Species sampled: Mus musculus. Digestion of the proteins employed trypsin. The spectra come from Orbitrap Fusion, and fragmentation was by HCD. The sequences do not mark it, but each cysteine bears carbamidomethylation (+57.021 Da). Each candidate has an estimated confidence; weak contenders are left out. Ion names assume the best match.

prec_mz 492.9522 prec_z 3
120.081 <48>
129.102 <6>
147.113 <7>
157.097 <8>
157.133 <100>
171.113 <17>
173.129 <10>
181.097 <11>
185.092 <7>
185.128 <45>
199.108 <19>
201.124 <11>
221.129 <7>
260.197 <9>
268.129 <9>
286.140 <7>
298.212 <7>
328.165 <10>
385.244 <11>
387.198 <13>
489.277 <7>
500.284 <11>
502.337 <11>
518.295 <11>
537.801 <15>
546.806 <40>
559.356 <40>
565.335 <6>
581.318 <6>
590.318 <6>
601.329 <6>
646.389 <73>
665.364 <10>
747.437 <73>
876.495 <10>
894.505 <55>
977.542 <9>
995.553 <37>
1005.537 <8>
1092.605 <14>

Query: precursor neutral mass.
A neutral mass of 1475.835 Da follows from (m/z − 1.00728) × 3.

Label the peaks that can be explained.
147.11 y1
260.20 y2
502.34 y3
559.36 y4
646.39 y5
747.44 y6
894.51 y7
995.55 y8
1092.61 y9
546.81 y9^2
590.32 y10^2
185.13 b2
298.21 b3
385.24 b4
129.10 y1-18
876.50 y7-18
977.54 y8-18
489.28 y8-18^2
537.80 y9-18^2
581.32 y10-18^2
565.34 b6-18
157.13 a2
157.10 SP-28 internal
171.11 PT-28 internal
173.13 LS-28 internal
181.10 PT-18 internal
185.09 SP internal
199.11 PT internal
201.12 LS internal
268.13 SPT-18 internal
286.14 SPT internal
387.20 SGK[GG] internal
500.28 SGK[GG]L internal
120.08 imm. F

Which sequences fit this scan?
ALLSPTFTSGK[GG]LK
Certainty: 0.99

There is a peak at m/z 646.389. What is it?
The peak at m/z 646.389 is assigned to y5, which represents the last 5 residues (SGKLK), charge 1+.

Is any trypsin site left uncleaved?
Zero.

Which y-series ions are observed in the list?
y1, y2, y3, y4, y5, y6, y7, y8, y9 and y10.

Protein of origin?
Cytochrome P450 3A11 (Cyp3a11, Q64459), residues 131 to 143; the same sequence is also encoded elsewhere (other genes: 1).